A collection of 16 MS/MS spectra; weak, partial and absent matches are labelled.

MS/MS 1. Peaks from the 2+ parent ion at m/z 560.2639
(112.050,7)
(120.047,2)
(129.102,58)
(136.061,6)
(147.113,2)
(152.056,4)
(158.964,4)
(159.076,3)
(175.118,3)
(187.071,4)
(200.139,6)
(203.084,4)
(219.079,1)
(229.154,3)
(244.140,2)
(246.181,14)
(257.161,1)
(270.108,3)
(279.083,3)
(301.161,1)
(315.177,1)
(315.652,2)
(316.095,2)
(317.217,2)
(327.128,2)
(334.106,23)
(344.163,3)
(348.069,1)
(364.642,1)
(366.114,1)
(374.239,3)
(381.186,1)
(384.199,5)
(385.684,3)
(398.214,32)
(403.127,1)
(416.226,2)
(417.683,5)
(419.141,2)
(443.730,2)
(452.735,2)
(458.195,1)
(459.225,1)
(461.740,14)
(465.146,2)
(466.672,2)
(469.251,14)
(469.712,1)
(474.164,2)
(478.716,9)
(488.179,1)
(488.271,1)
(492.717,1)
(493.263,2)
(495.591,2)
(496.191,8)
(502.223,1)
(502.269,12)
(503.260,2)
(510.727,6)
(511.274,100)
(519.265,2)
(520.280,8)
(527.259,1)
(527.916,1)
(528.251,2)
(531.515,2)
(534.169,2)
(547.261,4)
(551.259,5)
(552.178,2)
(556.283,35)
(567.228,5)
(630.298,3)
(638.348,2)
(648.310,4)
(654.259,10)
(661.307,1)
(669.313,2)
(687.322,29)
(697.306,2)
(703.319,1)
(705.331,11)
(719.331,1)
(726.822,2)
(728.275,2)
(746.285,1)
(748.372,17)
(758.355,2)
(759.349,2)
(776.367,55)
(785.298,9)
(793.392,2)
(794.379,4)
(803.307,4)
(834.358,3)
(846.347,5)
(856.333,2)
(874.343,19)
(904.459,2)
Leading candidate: RSAS[Phospho]YTGAKV
Assignment confidence: confident, 98%
Also possible: none
Formula: C44H75N14O18P
Calculated monoisotopic mass: 1118.5121 Da
Precursor error: +1.0 ppm
Share of listed intensity explained: 39%
Cleavages seen: 6 of 9
Annotation: 229.154 y2-NH3 | 244.140 b2 | 246.181 y2 | 257.161 int(GAK) | 315.177 b3 | 317.217 y3 | 364.642 b6-H2O^2 | 374.239 y4 | 384.199 b4-H3PO4 | 452.735 b9-H3PO4^2 | 465.146 b4-NH3 | 492.717 b9-H2O^2 | 511.274 precursor-H3PO4^2 | 547.261 b5-H3PO4 | 551.259 precursor-H2O^2 | 638.348 y6 | 648.310 b6-H3PO4 | 705.331 b7-H3PO4 | 728.275 b6-H2O | 746.285 b6 | 776.367 b8-H3PO4 | 785.298 b7-H2O | 803.307 b7 | 846.347 a8 | 856.333 b8-H2O | 874.343 b8 | 904.459 b9-H3PO4

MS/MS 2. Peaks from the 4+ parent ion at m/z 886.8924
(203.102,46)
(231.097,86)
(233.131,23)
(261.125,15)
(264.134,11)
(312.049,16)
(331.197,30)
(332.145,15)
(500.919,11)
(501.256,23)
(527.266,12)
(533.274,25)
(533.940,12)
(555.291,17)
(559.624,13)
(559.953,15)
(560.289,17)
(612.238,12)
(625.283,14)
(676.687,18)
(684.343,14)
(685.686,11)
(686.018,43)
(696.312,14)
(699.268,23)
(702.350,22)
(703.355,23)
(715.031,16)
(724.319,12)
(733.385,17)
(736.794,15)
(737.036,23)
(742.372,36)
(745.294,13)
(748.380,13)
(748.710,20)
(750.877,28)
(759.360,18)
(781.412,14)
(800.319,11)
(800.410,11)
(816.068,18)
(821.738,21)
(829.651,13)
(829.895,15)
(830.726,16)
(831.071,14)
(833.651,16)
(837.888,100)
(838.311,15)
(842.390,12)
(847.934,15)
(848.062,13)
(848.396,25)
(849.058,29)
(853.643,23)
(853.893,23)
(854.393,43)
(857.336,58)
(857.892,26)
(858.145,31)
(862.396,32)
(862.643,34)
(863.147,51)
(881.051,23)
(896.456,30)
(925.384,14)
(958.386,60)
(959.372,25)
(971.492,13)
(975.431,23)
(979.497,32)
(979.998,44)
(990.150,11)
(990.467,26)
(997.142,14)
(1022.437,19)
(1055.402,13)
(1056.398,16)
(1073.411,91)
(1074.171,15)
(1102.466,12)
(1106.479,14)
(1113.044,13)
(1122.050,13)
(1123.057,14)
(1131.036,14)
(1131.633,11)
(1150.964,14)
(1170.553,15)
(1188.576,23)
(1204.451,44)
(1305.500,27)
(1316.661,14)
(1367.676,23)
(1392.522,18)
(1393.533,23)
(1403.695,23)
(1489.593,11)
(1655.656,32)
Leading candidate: TETESISKNPTKSPPPPPS[Phospho]PSTMDTGTSNS[Phospho]PSK
Assignment confidence: probable, 85%
Also possible: TETESISKNPTKSPPPPPS[Phospho]PSTMDTGTSNSPS[Phospho]K [unlikely, 10%]
Same sequence; the site is what is uncertain.
Formula: C141H232N38O62P2S
Calculated monoisotopic mass: 3543.5365 Da
Precursor error: +1.1 ppm
Share of listed intensity explained: 50%
Cleavages seen: 21 of 32
Annotation under the best match: 203.102 a2 | 231.097 b2 | 331.197 y3 | 332.145 b3 | 500.919 b14^3 | 533.274 b15^3 | 612.238 y5 | 696.312 y14-H3PO4^2 | 699.268 y6 | 702.350 b13^2 | 742.372 b14-NH3^2 | 745.294 y14^2 | 750.877 b14^2 | 759.360 y8-H3PO4 | 800.319 y7 | 847.934 b16^2 | 857.336 y8 | 862.396 precursor-H3PO4^4 | 862.643 precursor-H3PO4^4 13C | 896.456 b17^2 | 925.384 y18-H3PO4^2 | 958.386 y9 | 975.431 y10-H3PO4 | 979.497 b19-H3PO4^2 | 979.998 b19-H3PO4^2 13C | 990.467 b9 | 1022.437 y20-H3PO4^2 | 1055.402 y10-H2O | 1056.398 y10-NH3 | 1073.411 y10 | 1106.479 y11-H3PO4 | 1122.050 b22-H3PO4^2 | 1170.553 b11-H2O | 1188.576 b11 | 1204.451 y11 | 1305.500 y12 | 1316.661 b12 | 1392.522 y13 | 1393.533 y13 13C | 1403.695 b13 | 1489.593 y14 | 1655.656 y16-H3PO4

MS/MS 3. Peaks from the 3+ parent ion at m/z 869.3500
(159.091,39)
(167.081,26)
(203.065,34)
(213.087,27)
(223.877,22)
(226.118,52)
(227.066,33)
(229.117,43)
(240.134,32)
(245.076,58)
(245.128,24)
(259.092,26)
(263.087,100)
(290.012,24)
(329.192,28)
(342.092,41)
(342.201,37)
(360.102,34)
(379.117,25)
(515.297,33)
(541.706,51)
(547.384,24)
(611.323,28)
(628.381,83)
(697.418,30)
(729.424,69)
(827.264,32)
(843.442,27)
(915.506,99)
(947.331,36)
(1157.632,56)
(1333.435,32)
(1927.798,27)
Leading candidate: no peptide assigned

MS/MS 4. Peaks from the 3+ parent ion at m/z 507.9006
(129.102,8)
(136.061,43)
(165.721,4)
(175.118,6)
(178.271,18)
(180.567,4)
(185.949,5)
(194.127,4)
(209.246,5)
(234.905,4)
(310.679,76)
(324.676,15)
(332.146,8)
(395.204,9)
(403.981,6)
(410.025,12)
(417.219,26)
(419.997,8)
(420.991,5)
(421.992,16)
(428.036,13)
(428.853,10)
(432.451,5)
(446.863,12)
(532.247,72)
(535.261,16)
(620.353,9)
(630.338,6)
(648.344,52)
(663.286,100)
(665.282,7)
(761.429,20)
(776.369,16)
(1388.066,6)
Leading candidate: HSVAAS[Phospho]LLMDNQR
Assignment confidence: likely, 75%
Also possible: HS[Phospho]VAASLLMDNQR [unlikely, 20%]
Same sequence; the site is what is uncertain.
Annotation under the best match: 175.118 y1 | 324.676 b7-H3PO4^2 | 332.146 y5^2 | 395.204 b4 | 417.219 y3 | 532.247 y4 | 535.261 b6-H3PO4 | 648.344 b7-H3PO4 | 663.286 y5 | 665.282 b12-H2O^2 | 761.429 b8-H3PO4 | 776.369 y6

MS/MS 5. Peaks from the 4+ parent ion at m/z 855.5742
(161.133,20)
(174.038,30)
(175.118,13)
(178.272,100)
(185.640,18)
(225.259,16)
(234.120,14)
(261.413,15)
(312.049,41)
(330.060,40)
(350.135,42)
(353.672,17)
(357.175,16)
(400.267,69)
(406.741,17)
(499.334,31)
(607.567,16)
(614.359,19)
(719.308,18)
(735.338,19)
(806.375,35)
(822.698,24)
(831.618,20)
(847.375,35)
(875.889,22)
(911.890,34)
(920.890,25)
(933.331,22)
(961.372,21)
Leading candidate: unassigned

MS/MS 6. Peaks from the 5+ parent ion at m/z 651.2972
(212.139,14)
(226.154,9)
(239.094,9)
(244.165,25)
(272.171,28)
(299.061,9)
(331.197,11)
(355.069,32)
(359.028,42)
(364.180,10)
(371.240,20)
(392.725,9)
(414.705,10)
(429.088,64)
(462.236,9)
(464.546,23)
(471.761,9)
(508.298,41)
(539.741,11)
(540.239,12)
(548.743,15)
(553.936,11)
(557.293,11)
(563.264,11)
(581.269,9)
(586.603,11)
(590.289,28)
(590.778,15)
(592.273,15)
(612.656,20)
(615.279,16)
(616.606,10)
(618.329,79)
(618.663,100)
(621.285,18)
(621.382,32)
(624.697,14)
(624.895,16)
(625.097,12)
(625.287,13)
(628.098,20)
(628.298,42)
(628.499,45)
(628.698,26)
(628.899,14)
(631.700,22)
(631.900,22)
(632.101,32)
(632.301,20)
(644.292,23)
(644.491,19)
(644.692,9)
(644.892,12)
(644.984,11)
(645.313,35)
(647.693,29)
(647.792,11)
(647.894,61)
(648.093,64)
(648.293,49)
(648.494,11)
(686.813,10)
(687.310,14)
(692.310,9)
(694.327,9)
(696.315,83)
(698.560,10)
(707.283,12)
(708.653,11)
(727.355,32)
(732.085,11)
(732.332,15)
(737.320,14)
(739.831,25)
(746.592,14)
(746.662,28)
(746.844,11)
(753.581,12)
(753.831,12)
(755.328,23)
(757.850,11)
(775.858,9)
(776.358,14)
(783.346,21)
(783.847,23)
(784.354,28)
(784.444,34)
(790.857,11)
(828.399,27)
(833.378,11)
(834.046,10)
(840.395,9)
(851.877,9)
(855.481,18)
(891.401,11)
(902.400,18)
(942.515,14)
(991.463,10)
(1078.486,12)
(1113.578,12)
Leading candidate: KTS[Phospho]LASSFLDKEYHSSPDTSYTHQMSPK
Assignment confidence: possible, 60%
Also possible: KT[Phospho]SLASSFLDKEYHSSPDTSYTHQMSPK [unlikely, 35%]
Same sequence; the site is what is uncertain.
Annotation under the best match: 212.139 b2-H2O | 226.154 y2-H2O | 244.165 y2 | 331.197 y3 | 364.180 y6^2 | 414.705 y7^2 | 462.236 y4 | 464.546 y12^3 | 563.264 b14^3 | 581.269 b5 | 590.289 y5 | 592.273 b15^3 | 621.285 b16^3 | 631.700 precursor-H3PO4^5 | 631.900 precursor-H3PO4^5 13C | 632.101 precursor-H3PO4^5 13C2 | 632.301 precursor-H3PO4^5 13C3 | 647.693 precursor-H2O^5 | 647.792 y11^2 | 647.894 precursor-NH3^5 | 648.093 precursor-NH3^5 13C | 648.293 precursor-NH3^5 13C2 | 648.494 precursor-NH3^5 13C3 | 687.310 y12-H2O^2 | 694.327 b12^2 | 696.315 y12^2 | 727.355 y6 | 737.320 b7-H2O | 739.831 y13^2 | 746.662 y19^3 | 755.328 b7 | 775.858 b13^2 | 776.358 b13^2 13C | 783.346 y14^2 | 783.847 y14^2 13C | 784.354 y20^3 | 828.399 y7 | 833.378 y21^3 | 851.877 y15^2 | 891.401 y23^3 | 902.400 b8 | 991.463 y8 | 1078.486 y9

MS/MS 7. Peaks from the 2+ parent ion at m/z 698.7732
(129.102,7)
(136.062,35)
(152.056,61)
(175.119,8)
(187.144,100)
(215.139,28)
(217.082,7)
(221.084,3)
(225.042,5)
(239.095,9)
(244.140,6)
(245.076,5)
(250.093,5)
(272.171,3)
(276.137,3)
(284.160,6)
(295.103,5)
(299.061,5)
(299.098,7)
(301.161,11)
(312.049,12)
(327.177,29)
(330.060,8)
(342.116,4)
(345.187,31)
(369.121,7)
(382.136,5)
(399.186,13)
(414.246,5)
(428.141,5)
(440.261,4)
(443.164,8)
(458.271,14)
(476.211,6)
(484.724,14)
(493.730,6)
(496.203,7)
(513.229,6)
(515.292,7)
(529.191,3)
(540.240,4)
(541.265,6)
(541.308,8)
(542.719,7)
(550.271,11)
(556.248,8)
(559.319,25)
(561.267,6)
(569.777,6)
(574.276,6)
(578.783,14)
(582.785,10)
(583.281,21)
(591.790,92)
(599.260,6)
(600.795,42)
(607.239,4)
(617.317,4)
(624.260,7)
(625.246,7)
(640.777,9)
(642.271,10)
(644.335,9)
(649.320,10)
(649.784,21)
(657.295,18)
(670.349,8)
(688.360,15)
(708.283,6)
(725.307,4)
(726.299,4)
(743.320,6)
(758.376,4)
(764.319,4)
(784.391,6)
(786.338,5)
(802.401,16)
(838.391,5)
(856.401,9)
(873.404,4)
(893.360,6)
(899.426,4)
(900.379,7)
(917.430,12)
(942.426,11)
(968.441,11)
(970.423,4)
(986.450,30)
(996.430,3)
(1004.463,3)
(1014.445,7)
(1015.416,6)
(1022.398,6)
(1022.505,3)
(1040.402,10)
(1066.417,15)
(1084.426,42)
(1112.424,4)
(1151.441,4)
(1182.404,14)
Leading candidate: TLS[Phospho]DNETITS[Phospho]R
Assignment confidence: confident, 98%
Also possible: none
Formula: C49H87N15O28P2
Calculated monoisotopic mass: 1395.5320 Da
Precursor error: -0.1 ppm
Share of listed intensity explained: 38%
Cleavages seen: 9 of 10
Annotation: 175.119 y1 | 187.144 a2 | 215.139 b2 | 244.140 y2-H3PO4 | 284.160 b3-H3PO4 | 342.116 y2 | 345.187 y3-H3PO4 | 382.136 b3 | 399.186 b4-H3PO4 | 443.164 y3 | 458.271 y4-H3PO4 | 513.229 b5-H3PO4 | 542.719 y9-H3PO4^2 | 556.248 y4 | 559.319 y5-H3PO4 | 599.260 y10-H3PO4^2 | 642.271 b6-H3PO4 | 649.784 precursor-H3PO4^2 | 657.295 y5 | 688.360 y6-H3PO4 | 743.320 b7-H3PO4 | 786.338 y6 | 802.401 y7-H3PO4 | 856.401 b8-H3PO4 | 900.379 y7 | 917.430 y8-H3PO4 | 1015.416 y8 | 1084.426 y9-H3PO4 | 1182.404 y9

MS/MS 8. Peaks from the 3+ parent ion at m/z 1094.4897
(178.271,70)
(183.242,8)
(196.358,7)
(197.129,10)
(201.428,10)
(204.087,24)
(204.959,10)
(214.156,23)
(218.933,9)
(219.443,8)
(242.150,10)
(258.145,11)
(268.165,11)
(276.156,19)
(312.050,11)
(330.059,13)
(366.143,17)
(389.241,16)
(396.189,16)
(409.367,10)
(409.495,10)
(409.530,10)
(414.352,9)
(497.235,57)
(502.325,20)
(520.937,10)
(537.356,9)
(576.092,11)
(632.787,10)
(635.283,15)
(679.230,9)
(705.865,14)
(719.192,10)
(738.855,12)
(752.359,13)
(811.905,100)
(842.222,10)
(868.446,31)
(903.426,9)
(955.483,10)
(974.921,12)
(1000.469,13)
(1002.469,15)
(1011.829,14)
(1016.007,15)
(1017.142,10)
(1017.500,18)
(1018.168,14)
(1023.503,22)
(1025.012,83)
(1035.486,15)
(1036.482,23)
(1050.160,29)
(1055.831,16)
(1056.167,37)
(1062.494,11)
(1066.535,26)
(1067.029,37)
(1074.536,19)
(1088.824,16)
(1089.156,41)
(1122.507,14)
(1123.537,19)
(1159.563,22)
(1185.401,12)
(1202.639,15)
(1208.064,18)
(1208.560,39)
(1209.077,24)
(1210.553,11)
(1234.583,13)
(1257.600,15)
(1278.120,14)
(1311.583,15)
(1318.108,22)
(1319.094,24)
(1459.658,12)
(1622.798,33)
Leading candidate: QLGNTS[Phospho]SVANT[Phospho]PSEIPDAHKAEQEDIIEK
Assignment confidence: possible, 45%
Also possible: QLGNTSS[Phospho]VANT[Phospho]PSEIPDAHKAEQEDIIEK [possible, 40%]; QLGNT[Phospho]SSVANT[Phospho]PSEIPDAHKAEQEDIIEK [unlikely, 5%]
Same sequence; the site is what is uncertain.
Annotation under the best match: 214.156 a2 | 242.150 b2 | 258.145 y2-H2O | 276.156 y2 | 389.241 y3 | 396.189 b4-NH3 | 497.235 b5-NH3 | 502.325 y4 | 705.865 y12^2 | 811.905 y14^2 | 868.446 y15^2 | 1016.007 y18-H2O^2 | 1025.012 y18^2 | 1066.535 y19-H3PO4^2 | 1067.029 y19-H3PO4^2 13C | 1074.536 y9 | 1088.824 precursor-NH3^3 | 1089.156 precursor-NH3^3 13C | 1202.639 y10 | 1208.064 y21^2 | 1208.560 y21^2 13C | 1209.077 y21^2 13C2 | 1257.600 y22^2 | 1622.798 y14

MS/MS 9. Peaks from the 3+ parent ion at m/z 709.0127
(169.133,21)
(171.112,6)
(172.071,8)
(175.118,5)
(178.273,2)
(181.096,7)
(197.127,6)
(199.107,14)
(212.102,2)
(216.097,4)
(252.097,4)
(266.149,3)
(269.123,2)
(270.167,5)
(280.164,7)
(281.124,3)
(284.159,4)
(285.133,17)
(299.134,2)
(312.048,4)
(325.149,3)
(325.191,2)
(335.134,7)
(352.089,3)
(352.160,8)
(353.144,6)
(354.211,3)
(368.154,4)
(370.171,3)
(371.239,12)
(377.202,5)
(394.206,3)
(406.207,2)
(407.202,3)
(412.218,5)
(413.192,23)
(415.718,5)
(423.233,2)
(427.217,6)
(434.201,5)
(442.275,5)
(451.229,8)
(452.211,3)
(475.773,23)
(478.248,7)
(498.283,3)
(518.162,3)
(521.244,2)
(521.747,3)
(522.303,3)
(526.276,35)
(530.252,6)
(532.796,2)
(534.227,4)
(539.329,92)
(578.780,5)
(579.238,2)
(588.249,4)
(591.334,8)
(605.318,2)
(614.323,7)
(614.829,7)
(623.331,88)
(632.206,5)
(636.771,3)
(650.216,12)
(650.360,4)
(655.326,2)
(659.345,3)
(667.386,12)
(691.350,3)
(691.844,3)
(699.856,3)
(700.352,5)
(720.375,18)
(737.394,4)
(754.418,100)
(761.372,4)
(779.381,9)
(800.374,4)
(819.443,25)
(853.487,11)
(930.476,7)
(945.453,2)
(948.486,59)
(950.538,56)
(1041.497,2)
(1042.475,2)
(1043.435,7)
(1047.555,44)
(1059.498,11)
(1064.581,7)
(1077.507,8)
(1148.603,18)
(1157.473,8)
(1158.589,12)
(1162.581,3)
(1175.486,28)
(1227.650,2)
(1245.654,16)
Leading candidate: FHQIPSS[Phospho]PSNPVSQPAPVR
Assignment confidence: probable, 90%
Also possible: FHQIPS[Phospho]SPSNPVSQPAPVR [unlikely, 10%]
Same sequence; the site is what is uncertain.
Formula: C91H142N27O30P
Calculated monoisotopic mass: 2124.0154 Da
Precursor error: +0.4 ppm
Share of listed intensity explained: 65%
Cleavages seen: 13 of 18
Annotation under the best match: 169.133 int(PV-CO) | 175.118 y1 | 197.127 int(PV) | 212.102 int(NP) | 216.097 int(SQ) | 266.149 int(PAP) | 270.167 y5^2 | 281.124 int(PSN-H2O) | 284.159 int(PVS) | 285.133 b2 | 299.134 int(PSN) | 352.089 int(PSS[Phospho]) | 354.211 y3-NH3 | 371.239 y3 | 394.206 int(QPAP) | 412.218 int(PVSQ) | 413.192 b3 | 442.275 y4 | 475.773 y9^2 | 498.283 a4 | 522.303 y5-NH3 | 526.276 b4 | 532.796 y10^2 | 539.329 y5 | 579.238 b10-H2O^2 | 588.249 b10^2 | 605.318 b5-H2O | 623.331 b5 | 636.771 b11^2 | 650.216 int(PSS[Phospho]PSN) | 650.360 y6-NH3 | 659.345 y13-H3PO4^2 | 667.386 y6 | 737.394 y7-NH3 | 754.418 y7 | 779.381 b7-H3PO4 | 800.374 y15^2 | 853.487 y8 | 950.538 y9 | 1043.435 b9-H2O | 1047.555 y10-NH3 | 1064.581 y10 | 1077.507 b10-H3PO4 | 1157.473 b10-H2O | 1175.486 b10

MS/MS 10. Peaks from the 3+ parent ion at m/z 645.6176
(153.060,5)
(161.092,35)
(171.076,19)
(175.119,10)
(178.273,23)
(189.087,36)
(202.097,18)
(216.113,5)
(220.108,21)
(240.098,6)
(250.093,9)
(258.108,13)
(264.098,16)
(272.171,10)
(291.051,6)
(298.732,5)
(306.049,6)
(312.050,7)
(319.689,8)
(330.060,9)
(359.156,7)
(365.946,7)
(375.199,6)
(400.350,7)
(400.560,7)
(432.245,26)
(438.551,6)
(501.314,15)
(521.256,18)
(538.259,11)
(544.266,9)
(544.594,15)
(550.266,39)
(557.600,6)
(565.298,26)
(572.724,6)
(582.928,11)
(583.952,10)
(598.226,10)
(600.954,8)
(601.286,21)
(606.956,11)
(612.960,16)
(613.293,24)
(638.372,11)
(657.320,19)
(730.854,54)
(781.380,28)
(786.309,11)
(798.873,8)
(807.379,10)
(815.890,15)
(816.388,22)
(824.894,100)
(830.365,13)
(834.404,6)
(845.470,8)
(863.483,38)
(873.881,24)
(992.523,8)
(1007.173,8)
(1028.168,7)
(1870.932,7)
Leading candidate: STSTFS[Phospho]DHEPQHTKPR
Assignment confidence: confident, 99%
Also possible: none
Formula: C78H120N25O31P
Calculated monoisotopic mass: 1933.8320 Da
Precursor error: -0.5 ppm
Share of listed intensity explained: 57%
Cleavages seen: 9 of 15
Annotation: 161.092 a2 | 171.076 b2-H2O | 175.119 y1 | 189.087 b2 | 258.108 b3-H2O | 272.171 y2 | 319.689 y5^2 | 359.156 b4-H2O | 432.245 y7^2 | 501.314 y4 | 565.298 y9^2 | 582.928 y14^3 | 612.960 precursor-H3PO4^3 | 613.293 precursor-H3PO4^3 13C | 638.372 y5 | 657.320 y11-H3PO4^2 | 730.854 y12-H3PO4^2 | 781.380 y13-H3PO4^2 | 824.894 y14-H3PO4^2 | 830.365 y13^2 | 845.470 y7-H2O | 863.483 y7 | 873.881 y14^2 | 992.523 y8

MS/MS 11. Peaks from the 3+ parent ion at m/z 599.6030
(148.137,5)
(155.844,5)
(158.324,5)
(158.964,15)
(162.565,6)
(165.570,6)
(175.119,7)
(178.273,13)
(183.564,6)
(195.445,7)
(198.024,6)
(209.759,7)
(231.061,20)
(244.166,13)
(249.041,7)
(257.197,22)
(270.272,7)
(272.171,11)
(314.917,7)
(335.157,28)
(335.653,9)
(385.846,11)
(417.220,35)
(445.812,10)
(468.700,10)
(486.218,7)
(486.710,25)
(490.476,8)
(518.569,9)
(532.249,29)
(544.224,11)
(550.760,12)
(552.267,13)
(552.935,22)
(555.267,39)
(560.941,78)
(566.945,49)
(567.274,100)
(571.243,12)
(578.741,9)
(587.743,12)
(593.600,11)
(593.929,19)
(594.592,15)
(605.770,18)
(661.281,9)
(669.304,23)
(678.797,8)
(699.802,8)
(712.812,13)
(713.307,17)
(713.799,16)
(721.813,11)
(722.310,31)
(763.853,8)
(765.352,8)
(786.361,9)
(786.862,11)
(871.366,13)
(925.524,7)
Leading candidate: no reliable match

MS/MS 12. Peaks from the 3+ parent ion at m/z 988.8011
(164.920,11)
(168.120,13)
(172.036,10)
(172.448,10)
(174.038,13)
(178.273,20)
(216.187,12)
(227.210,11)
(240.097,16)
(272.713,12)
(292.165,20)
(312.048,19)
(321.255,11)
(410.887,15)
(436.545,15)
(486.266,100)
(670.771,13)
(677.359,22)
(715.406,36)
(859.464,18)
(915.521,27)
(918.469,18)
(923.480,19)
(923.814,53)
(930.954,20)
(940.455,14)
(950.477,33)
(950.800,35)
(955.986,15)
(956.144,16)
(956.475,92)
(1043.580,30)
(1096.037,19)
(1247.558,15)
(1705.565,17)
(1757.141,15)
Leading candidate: unidentified

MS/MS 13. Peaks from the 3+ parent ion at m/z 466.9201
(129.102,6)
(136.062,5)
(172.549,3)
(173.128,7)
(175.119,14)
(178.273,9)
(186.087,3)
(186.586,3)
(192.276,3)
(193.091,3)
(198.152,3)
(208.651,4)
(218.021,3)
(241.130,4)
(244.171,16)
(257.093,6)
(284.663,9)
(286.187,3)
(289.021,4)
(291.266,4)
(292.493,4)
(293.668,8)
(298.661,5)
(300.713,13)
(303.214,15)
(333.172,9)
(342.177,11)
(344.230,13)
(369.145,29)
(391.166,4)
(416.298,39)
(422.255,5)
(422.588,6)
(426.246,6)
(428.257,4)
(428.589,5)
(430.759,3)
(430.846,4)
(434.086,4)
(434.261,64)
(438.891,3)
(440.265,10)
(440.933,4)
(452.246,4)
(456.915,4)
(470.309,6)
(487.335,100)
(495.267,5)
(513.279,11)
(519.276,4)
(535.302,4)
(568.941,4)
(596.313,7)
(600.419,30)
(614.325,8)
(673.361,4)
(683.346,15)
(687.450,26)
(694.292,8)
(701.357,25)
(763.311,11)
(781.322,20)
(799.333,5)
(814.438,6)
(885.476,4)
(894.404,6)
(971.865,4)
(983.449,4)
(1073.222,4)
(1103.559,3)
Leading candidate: TRVS[Phospho]STSLALKR
Assignment confidence: likely, 75%
Also possible: TRVSS[Phospho]TSLALKR [unlikely, 15%]
Same sequence; the site is what is uncertain.
Annotation under the best match: 175.119 y1 | 208.651 y3^2 | 241.130 b2-NH3 | 244.171 y4^2 | 286.187 y2-NH3 | 300.713 y5^2 | 303.214 y2 | 344.230 y6^2 | 391.166 b7-H2O^2 | 416.298 y3 | 426.246 b4-H3PO4 | 434.261 precursor-H3PO4^3 | 470.309 y4-NH3 | 487.335 y4 | 513.279 b5-H3PO4 | 600.419 y5 | 614.325 b6-H3PO4 | 687.450 y6 | 694.292 b6-H2O | 701.357 b7-H3PO4 | 781.322 b7-H2O | 799.333 b7 | 814.438 b8-H3PO4 | 885.476 b9-H3PO4 | 894.404 b8-H2O | 983.449 b9

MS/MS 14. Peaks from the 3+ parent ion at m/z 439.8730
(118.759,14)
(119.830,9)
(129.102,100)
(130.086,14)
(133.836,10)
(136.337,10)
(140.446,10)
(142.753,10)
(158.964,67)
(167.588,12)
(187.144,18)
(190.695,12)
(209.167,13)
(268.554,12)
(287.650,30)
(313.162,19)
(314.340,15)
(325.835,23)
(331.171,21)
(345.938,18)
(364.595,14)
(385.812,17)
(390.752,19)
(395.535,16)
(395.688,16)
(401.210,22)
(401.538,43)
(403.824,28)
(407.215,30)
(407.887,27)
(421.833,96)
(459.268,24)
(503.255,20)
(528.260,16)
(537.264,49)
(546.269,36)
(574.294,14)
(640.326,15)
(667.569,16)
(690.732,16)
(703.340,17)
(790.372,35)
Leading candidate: KSTLSEDKSS[Phospho]R
Assignment confidence: possible, 60%
Also possible: KSTLSEDKS[Phospho]SR [possible, 40%]
Same sequence; the site is what is uncertain.
Annotation under the best match: 287.650 y5-H3PO4^2 | 331.171 y3-H3PO4 | 395.688 y7-H3PO4^2 | 407.215 precursor-H3PO4^3 | 459.268 y4-H3PO4 | 546.269 y10-H3PO4^2 | 574.294 y5-H3PO4 | 703.340 y6-H3PO4 | 790.372 y7-H3PO4

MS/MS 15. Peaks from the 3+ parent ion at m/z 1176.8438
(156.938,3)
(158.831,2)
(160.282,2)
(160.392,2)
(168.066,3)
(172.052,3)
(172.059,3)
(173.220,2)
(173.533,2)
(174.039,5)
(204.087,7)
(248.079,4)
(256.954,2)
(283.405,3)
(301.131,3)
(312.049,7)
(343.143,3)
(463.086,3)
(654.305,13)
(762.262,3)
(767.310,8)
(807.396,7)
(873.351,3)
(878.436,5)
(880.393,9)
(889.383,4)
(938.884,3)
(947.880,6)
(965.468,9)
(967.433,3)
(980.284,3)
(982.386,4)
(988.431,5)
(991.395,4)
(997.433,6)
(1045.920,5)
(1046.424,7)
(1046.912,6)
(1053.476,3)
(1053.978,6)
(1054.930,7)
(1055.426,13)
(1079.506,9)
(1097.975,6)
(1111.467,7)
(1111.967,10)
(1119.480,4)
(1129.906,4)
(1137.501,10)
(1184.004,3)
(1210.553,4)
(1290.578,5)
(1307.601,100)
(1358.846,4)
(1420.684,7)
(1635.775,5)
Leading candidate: not identified

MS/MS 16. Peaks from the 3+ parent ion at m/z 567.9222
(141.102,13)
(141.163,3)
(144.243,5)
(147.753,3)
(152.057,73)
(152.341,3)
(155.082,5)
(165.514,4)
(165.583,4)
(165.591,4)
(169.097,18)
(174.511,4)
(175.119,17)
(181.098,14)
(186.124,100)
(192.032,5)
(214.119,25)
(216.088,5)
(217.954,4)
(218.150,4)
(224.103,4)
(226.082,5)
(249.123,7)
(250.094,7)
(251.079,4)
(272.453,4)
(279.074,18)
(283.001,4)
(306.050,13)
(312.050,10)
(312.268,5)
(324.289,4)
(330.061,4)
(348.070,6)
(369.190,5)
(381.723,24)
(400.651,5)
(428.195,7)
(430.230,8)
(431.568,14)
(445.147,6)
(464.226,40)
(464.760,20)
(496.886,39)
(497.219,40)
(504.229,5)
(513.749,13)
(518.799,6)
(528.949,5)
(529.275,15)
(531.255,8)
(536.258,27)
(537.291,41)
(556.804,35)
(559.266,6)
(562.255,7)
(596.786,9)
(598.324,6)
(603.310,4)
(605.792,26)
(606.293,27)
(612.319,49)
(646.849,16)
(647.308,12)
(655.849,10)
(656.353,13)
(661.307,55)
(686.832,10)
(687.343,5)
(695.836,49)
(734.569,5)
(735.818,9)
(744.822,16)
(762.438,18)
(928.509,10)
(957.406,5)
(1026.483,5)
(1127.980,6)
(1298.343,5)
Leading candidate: NVPT[Phospho]PSPS[Phospho]PKPQHR
Assignment confidence: probable, 90%
Also possible: NVPTPS[Phospho]PS[Phospho]PKPQHR [unlikely, 5%]
Same sequence; the site is what is uncertain.
Formula: C67H110N22O26P2
Calculated monoisotopic mass: 1700.7437 Da
Precursor error: +0.6 ppm
Share of listed intensity explained: 46%
Cleavages seen: 6 of 13
Annotation under the best match: 175.119 y1 | 186.124 a2 | 214.119 b2 | 381.723 y6^2 | 464.760 y8-H3PO4^2 | 496.886 y12^3 | 497.219 y12^3 13C | 513.749 y8^2 | 537.291 y4 | 556.804 y10-H3PO4^2 | 596.786 y10-H2O^2 | 605.792 y10^2 | 606.293 y10^2 13C | 647.308 y11-H3PO4^2 | 695.836 y12-H3PO4^2 | 735.818 y12-H2O^2 | 744.822 y12^2 | 762.438 y6 | 928.509 y8-H3PO4 | 1026.483 y8

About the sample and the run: Species in the dataset: Saccharomyces cerevisiae and Homo sapiens. The instrument was Orbitrap Fusion Lumos.